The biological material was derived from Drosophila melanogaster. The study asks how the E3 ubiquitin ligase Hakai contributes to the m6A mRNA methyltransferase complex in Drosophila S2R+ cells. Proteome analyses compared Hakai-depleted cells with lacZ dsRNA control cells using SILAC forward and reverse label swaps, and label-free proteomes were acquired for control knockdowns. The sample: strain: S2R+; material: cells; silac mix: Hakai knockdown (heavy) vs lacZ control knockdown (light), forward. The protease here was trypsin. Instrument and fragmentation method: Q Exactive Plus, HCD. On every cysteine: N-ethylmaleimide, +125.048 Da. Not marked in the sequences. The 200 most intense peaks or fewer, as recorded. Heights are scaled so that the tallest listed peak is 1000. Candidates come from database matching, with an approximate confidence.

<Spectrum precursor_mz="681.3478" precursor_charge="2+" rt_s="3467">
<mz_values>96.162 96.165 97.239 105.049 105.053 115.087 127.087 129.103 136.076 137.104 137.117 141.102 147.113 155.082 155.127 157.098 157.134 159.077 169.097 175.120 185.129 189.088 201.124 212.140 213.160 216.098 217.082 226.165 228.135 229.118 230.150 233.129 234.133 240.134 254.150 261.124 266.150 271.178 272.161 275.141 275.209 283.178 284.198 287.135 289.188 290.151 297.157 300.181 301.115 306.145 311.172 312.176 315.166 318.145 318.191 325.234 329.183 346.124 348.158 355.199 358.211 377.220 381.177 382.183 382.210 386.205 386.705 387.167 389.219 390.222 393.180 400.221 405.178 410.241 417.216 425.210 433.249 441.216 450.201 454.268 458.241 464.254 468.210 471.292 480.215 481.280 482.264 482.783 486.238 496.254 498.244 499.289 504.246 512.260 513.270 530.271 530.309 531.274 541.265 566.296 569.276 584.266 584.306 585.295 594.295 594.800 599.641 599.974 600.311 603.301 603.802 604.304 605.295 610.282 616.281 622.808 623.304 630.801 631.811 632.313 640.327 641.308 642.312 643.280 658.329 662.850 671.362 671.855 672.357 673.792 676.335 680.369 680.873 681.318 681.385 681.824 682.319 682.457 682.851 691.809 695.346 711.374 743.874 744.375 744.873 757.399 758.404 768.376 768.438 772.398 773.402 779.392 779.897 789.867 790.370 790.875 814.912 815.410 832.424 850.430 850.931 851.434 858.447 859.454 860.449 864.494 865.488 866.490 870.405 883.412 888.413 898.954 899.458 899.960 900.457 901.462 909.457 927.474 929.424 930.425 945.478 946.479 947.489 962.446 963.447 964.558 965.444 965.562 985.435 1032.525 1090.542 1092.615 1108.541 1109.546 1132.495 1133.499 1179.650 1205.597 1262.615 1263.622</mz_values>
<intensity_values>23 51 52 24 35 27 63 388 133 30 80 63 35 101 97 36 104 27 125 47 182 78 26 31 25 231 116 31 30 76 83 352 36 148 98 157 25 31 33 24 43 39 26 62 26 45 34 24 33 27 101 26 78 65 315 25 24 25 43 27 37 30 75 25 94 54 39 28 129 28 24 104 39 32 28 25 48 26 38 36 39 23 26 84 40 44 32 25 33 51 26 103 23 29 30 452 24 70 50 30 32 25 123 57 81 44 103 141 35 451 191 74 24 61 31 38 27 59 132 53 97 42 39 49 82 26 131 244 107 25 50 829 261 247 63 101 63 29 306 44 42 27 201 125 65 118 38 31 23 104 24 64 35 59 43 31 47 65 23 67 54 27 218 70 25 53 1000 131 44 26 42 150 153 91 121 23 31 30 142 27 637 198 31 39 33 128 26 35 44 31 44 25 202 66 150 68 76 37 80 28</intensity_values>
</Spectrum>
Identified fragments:
945.48 → y8
530.27 → y4
603.30 → y10^2+
129.10 → a2
318.19 → y2
858.45 → y7
1108.54 → y9
946.48 → y8 isotope
603.80 → y10^2+ isotope
136.08 → imm Y
631.81 → y11^2+
389.22 → a4
757.40 → y6
311.17 → int TVQ-18
254.15 → b3
155.13 → y1
658.33 → y5
594.30 → y10-18^2+
137.12 → y1-18
1262.62 → y11
604.30 → y10^2+ 2nd isotope
859.45 → y7 isotope
531.27 → y4 isotope
1109.55 → y9 isotope
318.15 → int GPY
632.31 → y11^2+ isotope
676.34 → int PYSTVQ
594.80 → y10-18^2+ isotope
348.16 → int PYS
641.31 → y5-17
405.18 → int GPYS
622.81 → y11-18^2+
758.40 → y6 isotope
1205.60 → y10
157.10 → b2
486.24 → b5-18
947.49 → y8 2nd isotope
927.47 → y8-18
512.26 → y4-18
390.22 → a4 isotope
417.22 → b4
1263.62 → y11 isotope
623.30 → y11-18^2+ isotope
312.18 → int TVQ-18 isotope
605.30 → b6
300.18 → y2-18
329.18 → int TVQ
832.42 → b8
504.25 → b5
Top candidate: VGPYSTVQPDYK[+8.0142]
Match confidence: secure
Calculated mass: 1360.6754 Da
Mass error: +4.1 ppm
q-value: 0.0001
Protein: Protein ultraspiracle (usp, P20153)
Stretches of unproven order: P9-D10